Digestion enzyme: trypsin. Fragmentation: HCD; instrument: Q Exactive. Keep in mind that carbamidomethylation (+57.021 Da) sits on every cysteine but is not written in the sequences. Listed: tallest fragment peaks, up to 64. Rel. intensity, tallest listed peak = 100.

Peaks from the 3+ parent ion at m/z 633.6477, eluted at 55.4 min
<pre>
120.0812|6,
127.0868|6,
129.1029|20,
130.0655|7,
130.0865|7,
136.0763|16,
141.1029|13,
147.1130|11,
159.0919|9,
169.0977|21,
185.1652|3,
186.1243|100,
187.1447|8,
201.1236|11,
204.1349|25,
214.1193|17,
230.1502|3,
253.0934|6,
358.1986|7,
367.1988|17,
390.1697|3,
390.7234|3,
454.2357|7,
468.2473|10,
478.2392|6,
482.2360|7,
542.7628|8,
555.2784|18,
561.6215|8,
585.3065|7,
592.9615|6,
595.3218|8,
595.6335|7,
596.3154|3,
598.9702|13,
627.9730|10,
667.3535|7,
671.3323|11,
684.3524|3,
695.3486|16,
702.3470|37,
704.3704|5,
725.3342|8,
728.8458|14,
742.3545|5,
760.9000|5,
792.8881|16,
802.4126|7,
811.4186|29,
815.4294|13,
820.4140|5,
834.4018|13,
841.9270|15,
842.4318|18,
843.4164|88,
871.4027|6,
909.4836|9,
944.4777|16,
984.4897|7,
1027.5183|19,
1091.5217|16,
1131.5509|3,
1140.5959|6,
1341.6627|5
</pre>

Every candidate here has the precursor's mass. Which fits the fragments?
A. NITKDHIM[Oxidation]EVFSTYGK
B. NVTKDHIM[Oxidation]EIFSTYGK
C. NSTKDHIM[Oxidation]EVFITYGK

Answer: B (NVTKDHIM[Oxidation]EIFSTYGK).

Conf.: very strong
Peak assignments: 120.0812 [imm. F]; 129.1029 [y1-H2O]; 130.0865 [y1-NH3]; 136.0763 [imm. Y]; 147.1130 [y1]; 186.1243 [a2]; 201.1236 [internal-VT]; 204.1349 [y2]; 214.1193 [b2]; 230.1502 [internal-TK]; 253.0934 [internal-DH]; 367.1988 [y3]; 390.1697 [internal-IM[Oxidation]E]; 468.2473 [y4]; 478.2392 [b8++]; 482.2360 [internal-TKDH]; 542.7628 [b9++]; 555.2784 [y5]; 595.6335 [y15+++]; 627.9730 [parent-NH3+++]; 667.3535 [a6]; 671.3323 [y11++]; 695.3486 [b6]; 702.3470 [y6]; 728.8458 [y12++]; 792.8881 [y13++]; 811.4186 [y14-CH4SO++]; 815.4294 [y7]; 843.4164 [y14++]; 944.4777 [y8]; 1027.5183 [y9-CH4SO]; 1091.5217 [y9]; 1140.5959 [y10-CH4SO]; 1341.6627 [y11]